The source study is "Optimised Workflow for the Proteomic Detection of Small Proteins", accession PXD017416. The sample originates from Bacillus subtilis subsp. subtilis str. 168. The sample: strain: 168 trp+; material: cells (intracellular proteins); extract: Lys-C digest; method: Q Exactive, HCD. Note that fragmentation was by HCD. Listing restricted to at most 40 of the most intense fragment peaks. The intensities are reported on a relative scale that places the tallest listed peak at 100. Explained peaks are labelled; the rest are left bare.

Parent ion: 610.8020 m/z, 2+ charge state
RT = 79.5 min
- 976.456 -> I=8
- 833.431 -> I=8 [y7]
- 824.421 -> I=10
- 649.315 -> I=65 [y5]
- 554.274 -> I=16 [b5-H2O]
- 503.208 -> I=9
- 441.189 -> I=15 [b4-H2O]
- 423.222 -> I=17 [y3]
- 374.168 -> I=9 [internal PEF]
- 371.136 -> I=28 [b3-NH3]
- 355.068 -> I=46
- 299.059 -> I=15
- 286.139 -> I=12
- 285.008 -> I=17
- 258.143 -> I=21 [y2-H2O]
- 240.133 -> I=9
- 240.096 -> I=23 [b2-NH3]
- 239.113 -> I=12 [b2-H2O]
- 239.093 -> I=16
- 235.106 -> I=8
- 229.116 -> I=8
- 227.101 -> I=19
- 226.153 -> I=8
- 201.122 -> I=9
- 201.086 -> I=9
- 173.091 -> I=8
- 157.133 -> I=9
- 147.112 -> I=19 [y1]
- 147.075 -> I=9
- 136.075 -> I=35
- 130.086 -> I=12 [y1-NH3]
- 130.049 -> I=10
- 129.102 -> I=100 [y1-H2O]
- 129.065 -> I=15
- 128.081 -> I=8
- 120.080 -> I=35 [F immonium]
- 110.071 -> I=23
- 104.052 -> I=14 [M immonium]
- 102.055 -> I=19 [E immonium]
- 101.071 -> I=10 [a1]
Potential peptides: {"QQMAIPEFEK": "90%"}
PTMs: none | Formula: C54H85N13O17S | Calculated mass: 1219.5907 Da | Precursor mass error: -1.0 ppm | Intensity explained: 57% | Backbone bonds with an ion: 4 of 9 | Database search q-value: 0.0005 | Specificity: one end was not made by the enzyme | Residues whose order the peaks leave open: Q1-M3, A4-I5, P6-E7, F8-E9